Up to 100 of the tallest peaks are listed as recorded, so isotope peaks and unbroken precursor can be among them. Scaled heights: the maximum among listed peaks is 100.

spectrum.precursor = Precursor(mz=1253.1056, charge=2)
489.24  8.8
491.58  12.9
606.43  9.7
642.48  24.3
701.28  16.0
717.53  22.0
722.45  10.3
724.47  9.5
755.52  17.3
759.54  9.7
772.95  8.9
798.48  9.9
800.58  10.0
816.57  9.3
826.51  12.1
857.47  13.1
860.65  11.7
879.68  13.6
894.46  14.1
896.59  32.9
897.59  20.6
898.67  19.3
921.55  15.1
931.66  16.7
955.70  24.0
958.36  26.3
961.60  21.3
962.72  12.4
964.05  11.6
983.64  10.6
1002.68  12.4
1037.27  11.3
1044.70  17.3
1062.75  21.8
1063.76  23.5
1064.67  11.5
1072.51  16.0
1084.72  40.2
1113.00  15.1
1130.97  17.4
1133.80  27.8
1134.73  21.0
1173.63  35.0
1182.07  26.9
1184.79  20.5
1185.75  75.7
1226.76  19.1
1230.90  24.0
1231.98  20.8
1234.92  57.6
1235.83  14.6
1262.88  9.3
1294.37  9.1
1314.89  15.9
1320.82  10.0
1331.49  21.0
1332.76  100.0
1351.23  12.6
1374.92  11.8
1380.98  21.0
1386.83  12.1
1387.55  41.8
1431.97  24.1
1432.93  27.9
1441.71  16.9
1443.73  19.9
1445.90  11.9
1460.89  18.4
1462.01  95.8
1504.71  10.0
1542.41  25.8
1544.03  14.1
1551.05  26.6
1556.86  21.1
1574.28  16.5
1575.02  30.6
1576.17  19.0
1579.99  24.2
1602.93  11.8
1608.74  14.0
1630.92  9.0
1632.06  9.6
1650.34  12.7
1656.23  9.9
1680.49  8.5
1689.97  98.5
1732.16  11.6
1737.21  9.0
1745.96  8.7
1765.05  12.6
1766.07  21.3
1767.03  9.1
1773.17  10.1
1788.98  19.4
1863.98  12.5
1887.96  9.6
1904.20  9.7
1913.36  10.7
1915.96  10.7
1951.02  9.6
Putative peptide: MLELDDVDLEFTEEALSAISEK(+8)
Confidence in the match: 99%
Other possibilities: none
Theoretical neutral mass: 2504.1971 Da
Error: -0.2 ppm
Intensity explained: 36%
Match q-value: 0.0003
From protein: ATP-dependent Clp protease ATP-binding subunit ClpX (clpX, A6QHK8)
Location: 334-355
Protein's organism: Staphylococcus aureus
Order not fixed by the main ion series: M1-D5, A18-K22
Peak identities: 642.48 is y6, 755.52 is y7, 826.51 is y8, 955.70 is y9, 1084.72 is y10, 1185.75 is y11, 1332.76 is y12, 1462.01 is y13, 1575.02 is y14, 1689.97 is y15, 1788.98 is y16, 1904.20 is y17, 717.53 is b6, 816.57 is b7, 931.66 is b8, 1044.70 is b9, 1173.63 is b10, 1320.82 is b11, 1863.98 is b16, 1951.02 is b17, 798.48 is b7-H2O, 1576.17 is y14 isotope

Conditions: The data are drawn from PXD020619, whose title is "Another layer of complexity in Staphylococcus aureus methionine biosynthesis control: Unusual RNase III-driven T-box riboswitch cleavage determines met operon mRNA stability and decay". Material from Staphylococcus aureus subsp. aureus str. Newman was analysed. The sample: strain: Newman; material: cells; medium: chemically defined medium without methionine; treatment: methionine addition after methionine deprivation; dose: 10 mM methionine. Enzyme used for proteolysis: trypsin. The fragment scans are low resolution (about ±0.5 m/z).